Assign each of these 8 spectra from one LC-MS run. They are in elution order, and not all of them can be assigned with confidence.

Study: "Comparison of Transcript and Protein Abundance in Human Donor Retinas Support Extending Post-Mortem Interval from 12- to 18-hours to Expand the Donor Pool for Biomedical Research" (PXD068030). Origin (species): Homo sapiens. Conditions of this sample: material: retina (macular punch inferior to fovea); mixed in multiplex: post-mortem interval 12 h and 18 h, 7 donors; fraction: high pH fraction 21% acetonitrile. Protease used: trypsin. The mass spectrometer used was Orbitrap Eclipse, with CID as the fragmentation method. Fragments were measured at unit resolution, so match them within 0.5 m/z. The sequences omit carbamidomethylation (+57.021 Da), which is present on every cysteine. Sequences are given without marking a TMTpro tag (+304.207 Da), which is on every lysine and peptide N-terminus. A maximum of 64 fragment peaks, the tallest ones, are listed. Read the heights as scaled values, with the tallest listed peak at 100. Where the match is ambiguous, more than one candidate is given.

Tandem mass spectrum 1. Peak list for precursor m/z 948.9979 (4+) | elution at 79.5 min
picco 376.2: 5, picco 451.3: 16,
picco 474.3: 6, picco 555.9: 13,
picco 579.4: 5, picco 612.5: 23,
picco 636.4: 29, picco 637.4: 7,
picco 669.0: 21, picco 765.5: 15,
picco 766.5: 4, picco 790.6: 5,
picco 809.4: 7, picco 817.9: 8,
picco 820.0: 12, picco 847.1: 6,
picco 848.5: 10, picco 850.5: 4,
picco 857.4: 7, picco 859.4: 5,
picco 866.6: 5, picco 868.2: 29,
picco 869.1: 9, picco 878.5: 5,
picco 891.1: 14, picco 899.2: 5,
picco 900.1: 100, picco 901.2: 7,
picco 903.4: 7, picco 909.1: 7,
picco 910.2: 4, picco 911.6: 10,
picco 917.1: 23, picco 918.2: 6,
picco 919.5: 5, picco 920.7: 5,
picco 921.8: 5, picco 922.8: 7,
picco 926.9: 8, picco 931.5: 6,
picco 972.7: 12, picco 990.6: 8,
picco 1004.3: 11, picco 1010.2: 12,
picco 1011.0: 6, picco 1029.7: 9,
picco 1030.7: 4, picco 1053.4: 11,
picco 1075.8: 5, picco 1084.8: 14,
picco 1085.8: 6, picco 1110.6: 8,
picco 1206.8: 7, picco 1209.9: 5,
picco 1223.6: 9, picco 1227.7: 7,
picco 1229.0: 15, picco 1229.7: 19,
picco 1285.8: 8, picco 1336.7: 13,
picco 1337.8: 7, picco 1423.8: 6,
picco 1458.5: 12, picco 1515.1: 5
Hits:
- EIEN[Deamidated]GVYLIN[Deamidated]GQVKDEDCDLLEGQK (probable)
Modified residues: deamidation on N4 and deamidation on N10
From protein: Protein odr-4 homolog (ODR4, Q5SWX8)
Protein positions: 214-238
Protein's organism: Homo sapiens
Peak annotations:
451.3 y_1+
555.9 b_7++
579.4 y_2+
612.5 b_8++
636.4 y_3+
637.4 y_3+ iso1
669.0 b_9++
765.5 y_4+
766.5 y_4+ iso1
820.0 y_16+++
848.5 b_5+
878.5 y_5+
919.5 a_6+
1029.7 y_12++
1084.8 b_14++
1110.6 b_7+
1223.6 b_8+
1229.0 y_16++
1285.8 y_17++
1336.7 b_9+
1337.8 b_9+ iso1
1458.5 b_20++

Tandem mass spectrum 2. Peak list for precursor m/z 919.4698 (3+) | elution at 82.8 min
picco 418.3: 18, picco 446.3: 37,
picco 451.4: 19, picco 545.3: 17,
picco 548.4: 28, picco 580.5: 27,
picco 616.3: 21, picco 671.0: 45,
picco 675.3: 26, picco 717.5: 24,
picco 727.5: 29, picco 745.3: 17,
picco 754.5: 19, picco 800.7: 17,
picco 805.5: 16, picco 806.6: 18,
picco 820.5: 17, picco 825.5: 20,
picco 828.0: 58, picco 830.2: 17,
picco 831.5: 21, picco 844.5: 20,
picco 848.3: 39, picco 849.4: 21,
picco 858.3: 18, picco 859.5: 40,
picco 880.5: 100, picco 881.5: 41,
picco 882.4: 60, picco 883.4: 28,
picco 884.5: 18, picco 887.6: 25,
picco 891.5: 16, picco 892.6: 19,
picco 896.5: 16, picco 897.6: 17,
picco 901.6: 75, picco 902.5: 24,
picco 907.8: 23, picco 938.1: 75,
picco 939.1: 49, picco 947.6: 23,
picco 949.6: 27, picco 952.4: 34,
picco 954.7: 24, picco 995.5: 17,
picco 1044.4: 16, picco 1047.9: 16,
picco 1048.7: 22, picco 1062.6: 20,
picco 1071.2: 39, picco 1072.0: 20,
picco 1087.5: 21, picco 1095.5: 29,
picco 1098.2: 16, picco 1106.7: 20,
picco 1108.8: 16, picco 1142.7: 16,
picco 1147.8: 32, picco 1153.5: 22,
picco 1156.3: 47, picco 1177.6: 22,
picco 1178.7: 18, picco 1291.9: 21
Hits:
- LTETVVTEYLN[Deamidated]SGNANEAVN[Deamidated]GVR (uncertain)
- LTETVVTEYLNSGN[Deamidated]ANEAVN[Deamidated]GVR (outside chance)
Localization is not certain.
From protein: Eukaryotic translation initiation factor 4 gamma 2 (EIF4G2, P78344)
Protein positions: 547-569
Protein's organism: Homo sapiens
Peak annotations for the leading candidate:
418.3 b_1+
446.3 y_4+
545.3 y_5+
616.3 y_6+
745.3 y_7+
848.3 b_13-H2O++ or b_5+
859.5 y_8+
947.6 b_6+
949.6 b_15++
1044.4 y_10+
1048.7 b_7+
1071.2 b_17++
1106.7 b_18++
1156.3 b_19++
1177.6 b_8+
1178.7 b_8+ iso1
1291.9 b_22++

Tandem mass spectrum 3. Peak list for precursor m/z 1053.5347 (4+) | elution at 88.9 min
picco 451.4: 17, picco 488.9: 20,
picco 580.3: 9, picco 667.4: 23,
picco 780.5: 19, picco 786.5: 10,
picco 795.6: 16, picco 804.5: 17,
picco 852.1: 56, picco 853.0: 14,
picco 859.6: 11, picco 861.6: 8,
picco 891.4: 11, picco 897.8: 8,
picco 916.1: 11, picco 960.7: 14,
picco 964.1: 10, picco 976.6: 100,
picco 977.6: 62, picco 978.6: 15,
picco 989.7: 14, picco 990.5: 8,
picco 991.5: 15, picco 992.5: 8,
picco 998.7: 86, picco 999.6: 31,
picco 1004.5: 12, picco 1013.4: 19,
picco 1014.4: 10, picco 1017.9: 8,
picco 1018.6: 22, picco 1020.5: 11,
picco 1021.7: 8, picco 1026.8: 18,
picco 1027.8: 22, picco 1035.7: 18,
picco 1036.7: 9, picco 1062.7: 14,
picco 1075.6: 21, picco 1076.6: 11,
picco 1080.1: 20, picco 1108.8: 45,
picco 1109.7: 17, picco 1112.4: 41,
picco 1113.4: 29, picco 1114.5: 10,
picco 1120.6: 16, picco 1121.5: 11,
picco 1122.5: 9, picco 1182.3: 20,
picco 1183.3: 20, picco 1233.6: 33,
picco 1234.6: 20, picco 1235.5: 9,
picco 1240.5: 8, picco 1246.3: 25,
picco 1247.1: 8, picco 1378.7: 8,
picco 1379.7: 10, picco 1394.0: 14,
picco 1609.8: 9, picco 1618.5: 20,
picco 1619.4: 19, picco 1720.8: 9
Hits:
- N[Deamidated]GQESGLEIGTDTIQFGAPASN[Deamidated]GNENEVVPVLSEK (uncertain)
- N[Deamidated]GQESGLEIGTDTIQFGAPASNGNEN[Deamidated]EVVPVLSEK (outside chance)
- N[Deamidated]GQESGLEIGTDTIQFGAPASNGN[Deamidated]ENEVVPVLSEK (outside chance)
Localization is not certain.
Peak annotations for the leading candidate:
451.4 y_1+
488.9 y_6++
580.3 y_2+
667.4 y_3+
780.5 y_4+
859.6 y_13++
861.6 y_5-H2O+
960.7 y_15++
976.6 y_6+
977.6 y_6+ iso1
991.5 b_7+
992.5 b_7+ iso1
998.7 b_16++
1062.7 b_18++
1075.6 y_7+
1076.6 y_7+ iso1
1080.1 y_18++
1108.8 y_19++
1120.6 b_8+
1121.5 b_8+ iso1
1182.3 y_20++
1233.6 b_9+
1234.6 b_9+ iso1
1246.3 y_21++
1618.5 b_29++
1720.8 b_14+

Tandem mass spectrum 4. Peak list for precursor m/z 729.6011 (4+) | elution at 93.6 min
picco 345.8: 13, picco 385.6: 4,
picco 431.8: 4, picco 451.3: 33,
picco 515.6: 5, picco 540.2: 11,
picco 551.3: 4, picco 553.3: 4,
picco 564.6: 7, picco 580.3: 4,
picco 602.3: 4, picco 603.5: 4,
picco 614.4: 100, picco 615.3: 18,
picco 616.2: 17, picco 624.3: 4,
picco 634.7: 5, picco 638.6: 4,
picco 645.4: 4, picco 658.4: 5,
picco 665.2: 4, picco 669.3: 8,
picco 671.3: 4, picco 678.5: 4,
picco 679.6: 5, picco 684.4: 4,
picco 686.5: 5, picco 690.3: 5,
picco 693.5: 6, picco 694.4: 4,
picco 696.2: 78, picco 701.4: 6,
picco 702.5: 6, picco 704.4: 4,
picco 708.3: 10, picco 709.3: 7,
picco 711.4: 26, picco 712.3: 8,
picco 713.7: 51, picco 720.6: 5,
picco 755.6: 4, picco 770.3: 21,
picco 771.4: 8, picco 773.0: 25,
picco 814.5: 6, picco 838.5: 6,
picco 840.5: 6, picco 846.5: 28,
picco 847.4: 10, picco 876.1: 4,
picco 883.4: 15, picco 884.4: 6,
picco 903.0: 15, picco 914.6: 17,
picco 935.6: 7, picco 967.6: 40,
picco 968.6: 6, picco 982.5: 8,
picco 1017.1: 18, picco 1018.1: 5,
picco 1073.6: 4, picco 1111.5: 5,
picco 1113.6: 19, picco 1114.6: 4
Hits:
- NRN[Deamidated]GDENYM[Oxidation]EFLEVLTEHLDR (probable)
- N[Deamidated]RNGDENYM[Oxidation]EFLEVLTEHLDR (outside chance)
Localization is not certain.
Modified residues: deamidation on N3 and oxidation on M9
From protein: Solute carrier family 12 member 5 (SLC12A5, Q9H2X9)
Protein positions: 1103-1123
Protein's organism: Homo sapiens
Peak annotations for the leading candidate:
345.8 b_3++
540.2 y_4+
669.3 y_5+
690.3 b_3+
708.3 b_9++
770.3 y_6+
771.4 y_6+ iso1
773.0 b_10++
846.5 b_11++
883.4 y_7+
884.4 y_7+ iso1
903.0 b_12++
914.6 b_20+++
967.6 b_13++
982.5 y_8+
1017.1 b_14++
1073.6 b_15++
1111.5 y_9+
1113.6 y_18++

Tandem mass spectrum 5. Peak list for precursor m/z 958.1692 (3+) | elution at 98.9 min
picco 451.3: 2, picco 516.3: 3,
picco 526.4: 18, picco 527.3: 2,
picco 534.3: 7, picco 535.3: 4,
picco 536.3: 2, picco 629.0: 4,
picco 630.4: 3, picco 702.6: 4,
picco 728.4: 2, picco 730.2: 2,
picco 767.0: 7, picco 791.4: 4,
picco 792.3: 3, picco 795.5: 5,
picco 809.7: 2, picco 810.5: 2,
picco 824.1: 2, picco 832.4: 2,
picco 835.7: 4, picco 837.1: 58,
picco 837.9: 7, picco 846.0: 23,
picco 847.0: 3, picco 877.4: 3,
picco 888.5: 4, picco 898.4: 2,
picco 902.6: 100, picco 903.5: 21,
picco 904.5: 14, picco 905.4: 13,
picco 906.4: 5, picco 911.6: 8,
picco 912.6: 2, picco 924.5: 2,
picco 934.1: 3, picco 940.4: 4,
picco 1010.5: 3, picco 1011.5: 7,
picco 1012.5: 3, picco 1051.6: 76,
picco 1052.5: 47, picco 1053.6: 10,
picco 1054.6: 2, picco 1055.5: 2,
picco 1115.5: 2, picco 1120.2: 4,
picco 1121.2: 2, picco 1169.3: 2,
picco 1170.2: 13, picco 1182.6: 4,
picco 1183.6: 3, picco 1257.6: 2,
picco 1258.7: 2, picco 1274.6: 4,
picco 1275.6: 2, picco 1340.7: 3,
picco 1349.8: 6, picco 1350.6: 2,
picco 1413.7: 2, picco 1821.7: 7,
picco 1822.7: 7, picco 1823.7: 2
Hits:
- QLN[Deamidated]NLADSIEEGTMPPELVEVIR (uncertain)
- QLNN[Deamidated]LADSIEEGTMPPELVEVIR (uncertain)
Localization is not certain.
From protein: Guanine nucleotide-binding protein G(t) subunit alpha-2 (GNAT2, P19087)
Protein positions: 106-128
Protein's organism: Homo sapiens
Peak annotations for the leading candidate:
516.3 y_4+
526.4 y_9++
728.4 y_6+
767.0 b_11++
795.5 b_12++
837.1 b_13-H2O++
846.0 b_13++
888.5 b_5+
902.6 b_14-H2O++
911.6 b_14++
1051.6 y_9+
1052.5 y_9+ iso1
1170.2 b_19-H2O++
1182.6 y_10+
1183.6 y_10+ iso1
1257.6 b_9-NH3+
1274.6 b_9+
1275.6 b_9+ iso1
1349.8 b_22++
1821.7 b_14+
1822.7 b_14+ iso1

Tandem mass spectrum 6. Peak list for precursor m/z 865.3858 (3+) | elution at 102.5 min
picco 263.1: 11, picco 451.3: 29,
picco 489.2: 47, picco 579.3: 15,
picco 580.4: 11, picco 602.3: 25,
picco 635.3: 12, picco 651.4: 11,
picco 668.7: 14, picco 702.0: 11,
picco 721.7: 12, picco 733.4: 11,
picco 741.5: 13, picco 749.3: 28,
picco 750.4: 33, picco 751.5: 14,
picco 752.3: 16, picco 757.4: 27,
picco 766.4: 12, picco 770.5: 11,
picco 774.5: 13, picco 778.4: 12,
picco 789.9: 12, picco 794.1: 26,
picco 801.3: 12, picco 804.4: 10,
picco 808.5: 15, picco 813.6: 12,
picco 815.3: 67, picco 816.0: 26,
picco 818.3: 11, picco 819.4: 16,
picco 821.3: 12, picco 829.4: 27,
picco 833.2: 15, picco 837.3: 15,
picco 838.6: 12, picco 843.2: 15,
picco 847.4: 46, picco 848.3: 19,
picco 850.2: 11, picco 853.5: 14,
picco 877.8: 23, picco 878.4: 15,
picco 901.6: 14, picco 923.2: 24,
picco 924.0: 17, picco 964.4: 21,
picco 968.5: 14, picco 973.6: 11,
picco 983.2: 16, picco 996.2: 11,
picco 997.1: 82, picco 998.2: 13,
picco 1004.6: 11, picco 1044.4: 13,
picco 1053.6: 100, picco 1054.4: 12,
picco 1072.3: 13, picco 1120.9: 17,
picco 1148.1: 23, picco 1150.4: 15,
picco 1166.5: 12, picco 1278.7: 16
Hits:
- VDSDDQWGEYSCVFLPEPM[Oxidation] (favoured)
- VDSDDQWGEYSCVFLPEP[Oxidation]M (outside chance)
Localization is not certain.
From protein: Basigin (BSG, P35613)
Protein positions: 192-210
Protein's organism: Homo sapiens
Peak annotations for the leading candidate:
263.1 y_2+
489.2 y_4+
602.3 y_5+
668.7 b_9++
749.3 y_6+
750.4 b_10++
794.1 b_11++
818.3 b_5-H2O+
964.4 b_6+
997.1 b_14++
1044.4 b_15-H2O++
1053.6 b_15++
1150.4 b_7+
1166.5 b_17++

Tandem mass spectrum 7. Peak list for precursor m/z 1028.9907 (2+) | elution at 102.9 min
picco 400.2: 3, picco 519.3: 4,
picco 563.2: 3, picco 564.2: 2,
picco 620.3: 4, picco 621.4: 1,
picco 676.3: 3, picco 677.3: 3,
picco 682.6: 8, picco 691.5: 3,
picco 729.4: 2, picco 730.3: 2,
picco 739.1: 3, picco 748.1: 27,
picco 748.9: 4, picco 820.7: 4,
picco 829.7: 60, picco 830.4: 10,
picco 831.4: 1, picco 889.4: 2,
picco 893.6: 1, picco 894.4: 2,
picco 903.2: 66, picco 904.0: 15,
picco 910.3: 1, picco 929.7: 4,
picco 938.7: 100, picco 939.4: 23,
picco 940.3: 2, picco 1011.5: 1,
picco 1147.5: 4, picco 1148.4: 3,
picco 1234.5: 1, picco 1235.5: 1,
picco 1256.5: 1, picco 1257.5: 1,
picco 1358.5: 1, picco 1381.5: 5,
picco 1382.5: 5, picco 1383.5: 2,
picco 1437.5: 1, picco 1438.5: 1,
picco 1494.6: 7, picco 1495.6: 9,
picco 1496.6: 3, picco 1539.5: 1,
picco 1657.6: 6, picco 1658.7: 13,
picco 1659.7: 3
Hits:
- DVTGPDEESFLYFAY (probable)
Modified residues: only the fixed ones
From protein: Gamma-glutamylcyclotransferase (GGCT, O75223)
Protein positions: 8-22
Protein's organism: Homo sapiens
Peak annotations:
400.2 y_3+
519.3 b_2+
563.2 y_4+
620.3 b_3+
621.4 b_3+ iso1
676.3 y_5+
677.3 b_4+
889.4 b_6+
1147.5 b_8+
1148.4 b_8+ iso1
1234.5 b_9+
1381.5 b_10+
1382.5 b_10+ iso1
1494.6 b_11+
1657.6 b_12+

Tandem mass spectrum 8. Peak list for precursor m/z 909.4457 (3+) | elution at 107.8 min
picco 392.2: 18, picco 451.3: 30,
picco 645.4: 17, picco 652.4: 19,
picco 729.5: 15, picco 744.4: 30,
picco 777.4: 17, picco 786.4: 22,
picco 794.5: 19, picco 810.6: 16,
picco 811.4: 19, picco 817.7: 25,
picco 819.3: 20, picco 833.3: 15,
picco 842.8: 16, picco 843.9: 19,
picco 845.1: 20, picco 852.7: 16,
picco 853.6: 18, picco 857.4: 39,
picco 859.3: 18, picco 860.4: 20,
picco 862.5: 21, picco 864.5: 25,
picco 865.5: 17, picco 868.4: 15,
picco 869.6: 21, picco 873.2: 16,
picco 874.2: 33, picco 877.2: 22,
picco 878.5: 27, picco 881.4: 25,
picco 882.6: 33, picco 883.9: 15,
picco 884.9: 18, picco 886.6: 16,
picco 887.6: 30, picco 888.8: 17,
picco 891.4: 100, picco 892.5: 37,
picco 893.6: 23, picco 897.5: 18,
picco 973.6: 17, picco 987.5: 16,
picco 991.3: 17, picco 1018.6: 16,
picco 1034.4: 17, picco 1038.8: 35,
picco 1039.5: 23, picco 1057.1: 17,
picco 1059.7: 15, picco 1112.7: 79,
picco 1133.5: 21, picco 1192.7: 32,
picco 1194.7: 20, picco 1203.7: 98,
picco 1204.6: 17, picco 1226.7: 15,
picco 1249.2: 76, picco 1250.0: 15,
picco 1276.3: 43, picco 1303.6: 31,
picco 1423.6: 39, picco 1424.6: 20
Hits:
- SPGVVISDDEPGYDLDLFCIPN (probable)
Modified residues: only the fixed ones
From protein: Hypoxanthine-guanine phosphoribosyltransferase (HPRT1, P00492)
Protein positions: 5-26
Protein's organism: Homo sapiens
Peak annotations:
392.2 b_1+
645.4 b_4+
729.5 b_12++
744.4 b_5+
857.4 b_6+
860.4 y_7-H2O+
868.4 b_14++
973.6 b_16-H2O++
1038.8 b_17++
1059.7 b_8+
1112.7 b_18++
1192.7 b_19++
1249.2 b_20++
1303.6 b_10+
1423.6 y_12+
1424.6 y_12+ iso1